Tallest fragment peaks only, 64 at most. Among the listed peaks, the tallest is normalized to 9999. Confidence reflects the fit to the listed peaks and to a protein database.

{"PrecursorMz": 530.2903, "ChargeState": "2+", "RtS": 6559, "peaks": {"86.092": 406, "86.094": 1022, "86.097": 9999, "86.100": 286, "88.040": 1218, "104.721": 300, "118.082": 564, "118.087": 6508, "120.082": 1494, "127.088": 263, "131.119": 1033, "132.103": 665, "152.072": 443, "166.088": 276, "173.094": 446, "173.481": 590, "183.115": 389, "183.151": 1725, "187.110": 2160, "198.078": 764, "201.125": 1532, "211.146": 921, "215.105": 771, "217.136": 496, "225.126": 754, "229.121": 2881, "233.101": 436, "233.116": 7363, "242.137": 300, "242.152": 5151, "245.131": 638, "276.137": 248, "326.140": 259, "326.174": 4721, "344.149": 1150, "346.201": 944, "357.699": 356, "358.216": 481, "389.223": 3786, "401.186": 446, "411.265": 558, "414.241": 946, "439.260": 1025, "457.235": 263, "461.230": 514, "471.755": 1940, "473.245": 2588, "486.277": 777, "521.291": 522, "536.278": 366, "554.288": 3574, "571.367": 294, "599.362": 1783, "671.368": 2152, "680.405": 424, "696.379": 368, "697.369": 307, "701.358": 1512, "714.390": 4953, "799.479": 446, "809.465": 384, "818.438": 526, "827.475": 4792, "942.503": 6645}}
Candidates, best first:
- IQFPLDLDV, probability 75%
- LQFPLDLDV, probability 25%
The I/L forms fit the peaks equally well.
Peaks accounted for for the first candidate: 86.097 imm L/I; 88.040 imm D; 118.087 y1; 120.082 imm F; 183.151 internal PL-CO; 201.125 internal LD-CO; 211.146 internal PL; 215.105 y2-H2O; 217.136 internal FP-CO; 225.126 b2-NH3; 229.121 internal LD; 233.116 y2; 242.152 b2; 245.131 internal FP; 276.137 internal QF; 326.174 internal PLD; 344.149 internal DLD; 346.201 y3; 358.216 internal FPL; 389.223 b3; 439.260 internal PLDL; 457.235 internal LDLD; 461.230 y4; 473.245 internal FPLD; 486.277 b4; 521.291 p-H2O 2+; 554.288 internal PLDLD; 571.367 a5; 599.362 b5; 671.368 y6; 696.379 b6-H2O; 697.369 b6-NH3; 714.390 b6; 799.479 a7; 809.465 b7-H2O; 818.438 y7; 827.475 b7; 942.503 b8

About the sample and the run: Species sampled: Homo sapiens. Sample conditions: run type: fraction series; strain: SK-N-MC expressing HLA-A*02:01; material: cells; health: Ewing sarcoma; treatment: interferon gamma; dose: 100 IU/mL; time: 24 h; extract: HLA class I peptides (bb7.2 immunoprecipitation); fraction: 8. Measurement was carried out with no protease digestion. The measurements used Orbitrap Fusion as the mass spectrometer and HCD for fragmentation.